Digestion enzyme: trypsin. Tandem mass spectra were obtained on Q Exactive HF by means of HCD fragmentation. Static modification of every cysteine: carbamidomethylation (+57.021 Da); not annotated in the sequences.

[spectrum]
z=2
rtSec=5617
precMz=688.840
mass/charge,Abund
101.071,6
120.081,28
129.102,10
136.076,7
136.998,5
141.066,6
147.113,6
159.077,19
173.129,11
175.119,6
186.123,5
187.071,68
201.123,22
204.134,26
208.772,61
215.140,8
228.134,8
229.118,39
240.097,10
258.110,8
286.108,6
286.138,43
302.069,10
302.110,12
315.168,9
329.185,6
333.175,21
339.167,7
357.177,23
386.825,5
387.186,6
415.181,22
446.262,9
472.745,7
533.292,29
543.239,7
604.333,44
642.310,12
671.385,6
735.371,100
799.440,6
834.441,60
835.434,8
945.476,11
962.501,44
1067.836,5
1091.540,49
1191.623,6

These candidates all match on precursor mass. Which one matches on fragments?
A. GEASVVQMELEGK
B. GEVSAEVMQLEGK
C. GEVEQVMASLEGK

Selected: C, GEVEQVMASLEGK. b and y ions matched: 6 for A, 7 for B and 15 for C.

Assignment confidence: 0.99
Ion assignments:
735.371,y7
187.071,b2
834.441,y8
1091.540,y10
604.333,y6
962.501,y9
286.138,b3
229.118,internal EV
533.292,y5
204.134,y2
357.177,internal VEQ
415.181,b4
201.123,internal SL
333.175,y3
159.077,a2
642.310,b6
173.129,internal SL-28
945.476,y9-17
129.102,y1-18
240.097,internal EQ-18
446.262,y4
315.168,y3-18
258.110,internal EQ
228.134,internal QV
339.167,internal VEQ-18
472.745,y9-18^2
543.239,b5
147.113,y1
101.071,Imm-Q
387.186,a4
186.123,y2-18